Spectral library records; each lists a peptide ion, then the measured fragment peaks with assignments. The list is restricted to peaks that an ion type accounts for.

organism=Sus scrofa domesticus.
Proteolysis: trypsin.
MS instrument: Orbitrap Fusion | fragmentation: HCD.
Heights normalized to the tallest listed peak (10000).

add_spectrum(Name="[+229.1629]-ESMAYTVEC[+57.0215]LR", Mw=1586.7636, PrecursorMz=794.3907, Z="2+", ions=[(136.076, 595, "Y immonium"), (158.092, 896, "y(1)-17"), (175.119, 3214, "y(1)"), (230.170, 10000, "cleaved tag"), (331.217, 1099, "a(1)"), (359.212, 1374, "b(1)"), (446.243, 783, "b(2)"), (577.282, 1152, "b(3)"), (648.320, 1479, "b(4)"), (785.878, 531, "precursor-17^2+"), (811.383, 922, "b(5)"), (894.419, 660, "b(6)-18"), (912.429, 1184, "b(6)"), (1011.489, 910, "b(7)"), (1140.539, 746, "b(8)"), (1142.534, 540, "y(9)")])
Confidence: 99%

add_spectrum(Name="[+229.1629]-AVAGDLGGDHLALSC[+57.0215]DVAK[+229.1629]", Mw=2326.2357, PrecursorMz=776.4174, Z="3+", ions=[(110.071, 9490, "H immonium"), (230.170, 10000, "cleaved tag"), (301.207, 2513, "b(1)"), (376.276, 4626, "y(1)"), (447.313, 2358, "y(2)"), (546.382, 1973, "y(3)"), (561.791, 6073, "b(10)^2+"), (618.333, 1687, "b(11)^2+"), (618.835, 1759, "b(11)^2+ iso1"), (643.361, 3965, "b(5)"), (653.851, 2458, "b(12)^2+"), (821.437, 1433, "y(5)"), (908.471, 3189, "y(6)"), (985.515, 8188, "b(9)"), (1021.555, 1904, "y(7)"), (1092.591, 2124, "y(8)")])
Confidence: 99%

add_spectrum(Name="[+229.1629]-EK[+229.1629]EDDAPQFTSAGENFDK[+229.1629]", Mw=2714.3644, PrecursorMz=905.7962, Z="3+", ions=[(120.080, 770, "F immonium"), (226.118, 1667, "int. PQ"), (230.169, 5649, "cleaved tag"), (376.275, 5610, "y(1)"), (480.773, 2759, "b(4)^2+"), (491.302, 1788, "y(2)"), (529.281, 676, "b(5)-18^2+"), (538.286, 10000, "b(5)^2+"), (573.805, 2971, "b(6)^2+"), (622.331, 1538, "b(7)^2+"), (638.370, 1146, "y(3)"), (686.360, 5991, "b(8)^2+"), (752.412, 1630, "y(4)"), (759.894, 2092, "b(9)^2+"), (801.413, 941, "b(10)-18^2+"), (810.420, 1013, "b(10)^2+"), (844.930, 793, "b(11)-18^2+"), (881.455, 852, "y(5)"), (921.449, 839, "y(6)-17"), (938.475, 2324, "y(6)"), (1009.512, 1196, "y(7)"), (1075.566, 2754, "b(5)"), (1096.544, 1549, "y(8)"), (1146.603, 1571, "b(6)"), (1197.597, 961, "y(9)")])
Confidence: 98%

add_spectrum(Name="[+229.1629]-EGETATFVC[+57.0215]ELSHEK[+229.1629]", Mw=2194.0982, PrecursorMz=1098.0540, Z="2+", ions=[(110.071, 1162, "H immonium"), (230.170, 10000, "cleaved tag"), (331.217, 1806, "a(1)"), (359.212, 3427, "b(1)"), (376.275, 6071, "y(1)"), (416.234, 1091, "b(2)"), (505.317, 4779, "y(2)"), (517.281, 1632, "a(3)"), (545.276, 4325, "b(3)"), (618.327, 1078, "a(4)"), (642.375, 4753, "y(3)"), (646.323, 3319, "b(4)"), (689.364, 877, "a(5)"), (717.360, 3296, "b(5)"), (729.407, 4758, "y(4)"), (790.413, 803, "a(6)"), (800.397, 1327, "b(6)-18"), (818.406, 3919, "b(6)"), (842.490, 2458, "y(5)"), (937.481, 1062, "a(7)"), (947.461, 977, "b(7)-18"), (965.474, 3105, "b(7)"), (971.532, 852, "y(6)"), (1064.541, 2604, "b(8)"), (1089.047, 2496, "precursor-18^2+"), (1131.562, 2123, "y(7)"), (1230.630, 1401, "y(8)"), (1353.609, 917, "b(10)")])
Confidence: 99%